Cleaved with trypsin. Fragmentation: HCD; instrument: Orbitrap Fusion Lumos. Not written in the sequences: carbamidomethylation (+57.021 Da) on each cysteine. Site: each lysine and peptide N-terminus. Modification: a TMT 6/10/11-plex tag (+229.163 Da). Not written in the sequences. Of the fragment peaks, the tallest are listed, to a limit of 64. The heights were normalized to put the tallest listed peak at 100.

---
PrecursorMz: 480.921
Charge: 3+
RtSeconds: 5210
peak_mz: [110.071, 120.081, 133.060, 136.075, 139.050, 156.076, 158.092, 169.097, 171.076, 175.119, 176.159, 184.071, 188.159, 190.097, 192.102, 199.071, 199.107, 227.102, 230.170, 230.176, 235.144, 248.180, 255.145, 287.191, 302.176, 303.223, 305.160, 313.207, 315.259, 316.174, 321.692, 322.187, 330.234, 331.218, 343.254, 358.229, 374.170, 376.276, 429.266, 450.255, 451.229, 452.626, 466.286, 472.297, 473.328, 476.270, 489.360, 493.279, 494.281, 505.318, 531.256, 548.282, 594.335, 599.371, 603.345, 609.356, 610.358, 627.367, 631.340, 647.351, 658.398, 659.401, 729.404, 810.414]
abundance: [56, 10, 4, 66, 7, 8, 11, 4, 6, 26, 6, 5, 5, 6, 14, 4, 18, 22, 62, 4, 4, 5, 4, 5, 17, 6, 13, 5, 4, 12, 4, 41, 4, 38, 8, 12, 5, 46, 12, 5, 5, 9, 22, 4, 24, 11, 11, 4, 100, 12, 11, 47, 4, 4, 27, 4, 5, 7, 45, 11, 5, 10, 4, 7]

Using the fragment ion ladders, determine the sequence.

The precursor at m/z 480.921, charge 3+, has a neutral mass of 1439.741 Da.

y ladder as read from the C-terminus, with water plus a proton (19.018) as the base:
y1 175.119: +156.101 = R
y2 322.187: +147.068 = F
y3 451.229: +129.042 = E
y4 548.282: +97.053 = P
y5 647.351: +99.069 = V
y6 810.414: +163.063 = Y
What remains between the final y ion and the whole peptide (MH+)? 630.33 = an unresolved gap

b series, N-terminal residue first, counted from a proton (1.007):
b1 331.218: +330.211 = T with the terminal +229.16
b2 494.281: +163.063 = Y
b3 631.340: +137.059 = H

The match is TYHYVPEFR (calculated mass 1439.740 Da).

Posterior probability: 0.99
Assigned peaks: {"494.281": "b2", "136.075": "imm(Y)", "230.170": "cleaved tag", "110.071": "imm(H)", "548.282": "y4", "631.340": "b3", "322.187": "y2", "331.218": "b1", "603.345": "a3", "175.119": "y1", "466.286": "a2", "227.102": "PE internal", "199.107": "PE-CO internal", "305.160": "y2-NH3", "316.174": "b3++", "647.351": "y5", "531.256": "y4-NH3", "158.092": "y1-NH3", "476.270": "b2-H2O", "120.081": "imm(F)", "810.414": "y6", "303.223": "a1", "451.229": "y3", "374.170": "PEF internal"}